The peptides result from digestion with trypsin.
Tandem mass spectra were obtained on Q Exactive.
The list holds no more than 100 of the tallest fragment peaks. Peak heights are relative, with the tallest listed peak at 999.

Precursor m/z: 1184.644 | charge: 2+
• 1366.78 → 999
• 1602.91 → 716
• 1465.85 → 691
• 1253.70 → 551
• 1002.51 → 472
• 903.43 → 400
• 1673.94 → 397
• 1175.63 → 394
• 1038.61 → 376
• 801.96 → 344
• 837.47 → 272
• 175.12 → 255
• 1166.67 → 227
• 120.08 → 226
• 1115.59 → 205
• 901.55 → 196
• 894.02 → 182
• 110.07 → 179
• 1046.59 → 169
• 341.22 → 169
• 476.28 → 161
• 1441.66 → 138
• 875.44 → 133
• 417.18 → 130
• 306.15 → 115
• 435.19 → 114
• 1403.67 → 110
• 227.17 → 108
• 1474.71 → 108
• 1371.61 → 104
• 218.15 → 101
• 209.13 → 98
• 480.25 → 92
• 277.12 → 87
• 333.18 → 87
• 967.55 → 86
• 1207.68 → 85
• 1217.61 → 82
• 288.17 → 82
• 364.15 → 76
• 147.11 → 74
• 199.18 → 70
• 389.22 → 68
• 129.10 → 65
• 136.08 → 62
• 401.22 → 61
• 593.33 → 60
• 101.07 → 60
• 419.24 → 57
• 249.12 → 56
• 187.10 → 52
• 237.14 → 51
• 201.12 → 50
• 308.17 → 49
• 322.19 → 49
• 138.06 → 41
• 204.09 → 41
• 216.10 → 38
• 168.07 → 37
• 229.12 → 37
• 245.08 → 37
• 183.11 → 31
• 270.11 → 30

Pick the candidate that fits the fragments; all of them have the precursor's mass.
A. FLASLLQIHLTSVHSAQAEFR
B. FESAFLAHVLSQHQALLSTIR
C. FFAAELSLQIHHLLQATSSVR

Answer: B
b and y ions matched to peaks: 2 for A, 21 for B and 3 for C.

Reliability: 99%
Peak identities: 101.07 = imm. Q | 110.07 = imm. H | 120.08 = imm. F | 175.12 = y1 | 183.11 = int LS-H2O | 199.18 = int LL-CO | 201.12 = int LS | 216.10 = int SQ | 227.17 = int LL | 237.14 = int HV | 249.12 = a2 | 277.12 = b2 | 306.15 = int SAF | 308.17 = int AHV | 322.19 = int LAH | 364.15 = b3 | 417.18 = b4-H2O | 435.19 = b4 | 476.28 = y4 | 801.96 = y14²⁺ | 837.47 = y15²⁺ | 875.44 = a8 | 894.02 = y16²⁺ | 901.55 = y8 | 903.43 = b8 | 967.55 = y17²⁺ | 1002.51 = b9 | 1038.61 = y9 | 1046.59 = y19²⁺ | 1115.59 = b10 | 1166.67 = y10 | 1175.63 = precursor-H2O²⁺ | 1253.70 = y11 | 1366.78 = y12 | 1465.85 = y13 | 1602.91 = y14 | 1673.94 = y15